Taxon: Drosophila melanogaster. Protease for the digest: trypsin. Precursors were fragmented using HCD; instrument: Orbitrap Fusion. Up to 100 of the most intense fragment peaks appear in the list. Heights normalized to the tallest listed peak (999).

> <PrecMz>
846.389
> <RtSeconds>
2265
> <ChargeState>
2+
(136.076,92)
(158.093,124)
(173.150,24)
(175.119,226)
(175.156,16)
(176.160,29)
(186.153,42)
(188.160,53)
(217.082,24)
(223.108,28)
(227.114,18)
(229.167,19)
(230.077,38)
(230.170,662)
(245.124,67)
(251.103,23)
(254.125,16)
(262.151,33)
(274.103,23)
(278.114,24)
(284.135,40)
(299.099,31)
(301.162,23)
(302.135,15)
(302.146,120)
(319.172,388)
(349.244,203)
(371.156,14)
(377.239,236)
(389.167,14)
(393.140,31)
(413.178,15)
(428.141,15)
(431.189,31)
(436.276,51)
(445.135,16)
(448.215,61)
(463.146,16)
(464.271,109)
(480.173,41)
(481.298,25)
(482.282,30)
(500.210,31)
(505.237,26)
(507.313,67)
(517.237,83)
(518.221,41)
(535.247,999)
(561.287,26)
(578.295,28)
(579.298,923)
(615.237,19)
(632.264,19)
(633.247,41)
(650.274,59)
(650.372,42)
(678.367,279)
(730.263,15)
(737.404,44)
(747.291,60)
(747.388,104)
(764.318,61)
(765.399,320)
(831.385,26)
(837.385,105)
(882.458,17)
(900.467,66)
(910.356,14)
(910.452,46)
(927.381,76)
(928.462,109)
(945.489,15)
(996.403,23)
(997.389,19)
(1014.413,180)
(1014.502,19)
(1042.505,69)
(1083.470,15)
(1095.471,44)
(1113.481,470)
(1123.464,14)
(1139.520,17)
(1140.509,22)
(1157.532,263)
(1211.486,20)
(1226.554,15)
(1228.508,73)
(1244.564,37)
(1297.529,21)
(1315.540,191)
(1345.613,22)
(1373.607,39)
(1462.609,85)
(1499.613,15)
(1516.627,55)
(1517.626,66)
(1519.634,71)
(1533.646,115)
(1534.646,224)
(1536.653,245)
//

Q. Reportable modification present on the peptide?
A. Reportable modification: yes; a TMT 6/10/11-plex tag on the N-terminus.

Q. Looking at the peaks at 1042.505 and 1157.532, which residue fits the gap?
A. Peak-to-peak difference 115.027; matches aspartate (D), residue mass 115.027.

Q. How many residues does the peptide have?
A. Number of residues: 13.

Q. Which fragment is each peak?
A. 136.076 = imm Y, 158.093 = y1-NH3, 175.119 = y1, 217.082 = int. SE, 223.108 = int. SY-CO, 230.077 = int. ND, 230.170 = cleaved tag, 245.124 = y2-NH3, 251.103 = int. SY, 262.151 = y2, 274.103 = int. SEG, 278.114 = int. YN, 301.162 = y3-H2O, 302.135 = int. SDV, 302.146 = y3-NH3, 319.172 = y3, 349.244 = a1, 377.239 = b1, 389.167 = int. SDVS, 393.140 = int. YND, 431.189 = y4-NH3, 436.276 = a2, 448.215 = y4, 464.271 = b2, 480.173 = int. SYND, 517.237 = y5-H2O, 518.221 = y5-NH3, 535.247 = y5, 561.287 = b3-H2O, 579.298 = b3, 632.264 = y6-H2O, 633.247 = y6-NH3, 650.274 = y6, 650.372 = a4, 678.367 = b4, 737.404 = a5, 747.291 = y7-NH3, 747.388 = b5-H2O, 764.318 = y7, 765.399 = b5, 837.385 = parent-H2O(2+), 900.467 = a6, 910.356 = y8-NH3, 910.452 = b6-H2O, 927.381 = y8, 928.462 = b6, 996.403 = y9-H2O, 997.389 = y9-NH3, 1014.413 = y9, 1042.505 = b7, 1095.471 = y10-H2O, 1113.481 = y10, 1139.520 = b8-H2O, 1140.509 = b8-NH3, 1157.532 = b8, 1211.486 = y11-NH3, 1226.554 = b9-H2O, 1228.508 = y11, 1244.564 = b9, 1297.529 = y12-H2O, 1315.540 = y12, 1345.613 = a10, 1373.607 = b10

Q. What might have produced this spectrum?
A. (+229.16)-FSDVSYNDSEGSR
Certainty: firm